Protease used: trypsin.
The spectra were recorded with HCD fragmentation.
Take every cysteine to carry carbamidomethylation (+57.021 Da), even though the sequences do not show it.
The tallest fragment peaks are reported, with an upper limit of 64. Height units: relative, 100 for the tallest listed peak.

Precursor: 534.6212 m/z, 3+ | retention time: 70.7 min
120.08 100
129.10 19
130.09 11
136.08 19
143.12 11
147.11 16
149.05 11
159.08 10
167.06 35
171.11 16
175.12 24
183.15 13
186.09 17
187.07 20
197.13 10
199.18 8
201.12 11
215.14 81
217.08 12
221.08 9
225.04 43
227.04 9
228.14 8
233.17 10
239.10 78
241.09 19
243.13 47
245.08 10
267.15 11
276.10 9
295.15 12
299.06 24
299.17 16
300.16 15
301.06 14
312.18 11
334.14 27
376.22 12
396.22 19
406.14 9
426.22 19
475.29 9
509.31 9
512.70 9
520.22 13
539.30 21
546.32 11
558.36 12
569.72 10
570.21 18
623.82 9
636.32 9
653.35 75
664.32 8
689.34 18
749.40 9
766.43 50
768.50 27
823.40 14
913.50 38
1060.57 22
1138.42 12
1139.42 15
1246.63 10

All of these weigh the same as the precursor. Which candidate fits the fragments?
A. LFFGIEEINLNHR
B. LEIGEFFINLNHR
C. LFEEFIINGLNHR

Answer: B, LEIGEFFINLNHR. In terms of matched b and y ions, the counts are 6 for A, 12 for B and 4 for C.

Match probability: 0.99
Peaks accounted for:
* 120.08 = imm(F)
* 215.14 = a2
* 653.35 = y5
* 766.43 = y6
* 243.13 = b2
* 913.50 = y7
* 334.14 = internal GEF
* 175.12 = y1
* 1060.57 = y8
* 539.30 = y4
* 187.07 = internal GE
* 426.22 = y3
* 689.34 = b6
* 171.11 = internal IG
* 300.16 = internal EIG
* 295.15 = internal FF
* 267.15 = internal FF-CO
* 312.18 = y2
* 143.12 = internal IG-CO
* 159.08 = internal GE-CO
* 1246.63 = y10
* 636.32 = y5-NH3
* 623.82 = y10^2+
* 749.40 = y6-NH3
* 228.14 = internal IN